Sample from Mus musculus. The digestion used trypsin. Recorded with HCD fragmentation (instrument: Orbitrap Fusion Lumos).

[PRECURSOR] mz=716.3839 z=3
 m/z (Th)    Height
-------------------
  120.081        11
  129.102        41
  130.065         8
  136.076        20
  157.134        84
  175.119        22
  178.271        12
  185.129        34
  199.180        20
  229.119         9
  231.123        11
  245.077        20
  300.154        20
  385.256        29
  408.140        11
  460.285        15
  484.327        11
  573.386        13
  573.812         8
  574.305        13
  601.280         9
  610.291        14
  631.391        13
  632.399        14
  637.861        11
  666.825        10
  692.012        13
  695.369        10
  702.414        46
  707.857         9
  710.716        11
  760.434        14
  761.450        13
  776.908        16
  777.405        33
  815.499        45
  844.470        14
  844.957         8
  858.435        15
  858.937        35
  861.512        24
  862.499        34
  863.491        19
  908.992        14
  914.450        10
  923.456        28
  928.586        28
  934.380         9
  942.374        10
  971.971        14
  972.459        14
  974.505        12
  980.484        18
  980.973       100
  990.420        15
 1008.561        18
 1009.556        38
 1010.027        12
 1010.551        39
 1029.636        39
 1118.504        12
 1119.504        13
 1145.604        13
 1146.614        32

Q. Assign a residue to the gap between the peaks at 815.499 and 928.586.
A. Observed 113.087, residue mass 113.084, matched to leucine or isoleucine (L/I).

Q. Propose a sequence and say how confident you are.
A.
#1 KAMEGAGTDEKTLIEILATR - confident, 99%

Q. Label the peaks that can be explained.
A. [(175.119, "y1"), (460.285, "y4"), (702.414, "y6"), (815.499, "y7"), (928.586, "y8"), (1029.636, "y9"), (844.470, "y16++"), (908.992, "y17++"), (974.505, "y18++"), (1010.027, "y19++"), (990.420, "b10"), (1118.504, "b11"), (610.291, "b12++"), (666.825, "b13++"), (601.280, "b12-H2O++"), (710.716, "prec-NH3+++"), (1119.504, "b11 M+1")]
Likely co-fragmented peptide: ALDEYYDKHFTEFVPLR, charge 3, m/z 715.02; its peaks: b2 185.129, b3 300.154, y3 385.256, y4 484.327, y5 631.391, y6 760.434, y9 1145.604